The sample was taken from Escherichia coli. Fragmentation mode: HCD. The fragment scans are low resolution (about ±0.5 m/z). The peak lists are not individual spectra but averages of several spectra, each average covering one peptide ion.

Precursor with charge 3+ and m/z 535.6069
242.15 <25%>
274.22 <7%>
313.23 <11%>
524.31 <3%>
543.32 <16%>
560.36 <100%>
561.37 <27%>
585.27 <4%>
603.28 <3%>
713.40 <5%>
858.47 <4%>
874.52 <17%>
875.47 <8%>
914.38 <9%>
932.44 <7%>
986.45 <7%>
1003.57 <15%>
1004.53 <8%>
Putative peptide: GALATGMENSLQSAVR 90%
PTMs: none; Theoretical neutral mass: 1603.7988 Da; Intensity explained: 97%; From protein: Biotin sulfoxide reductase (bisC, P20099); Location: 33-48; Residues the ladder does not order: G1-L3, T5-M7, N9-S10, Q12-A14, V15-R16
Assignments: b3 (242.15); y2 (274.22); b4 (313.23); y5-NH3 (543.32); y5 (560.36); y5 M+1 (561.37); b7-NH3 (585.27); b8-H2O (713.40); y8 (874.52); y8 M+1 (875.47); b10-H2O (914.38); b10 (932.44); y9-NH3 (986.45); y9 (1003.57); y9 M+1 (1004.53)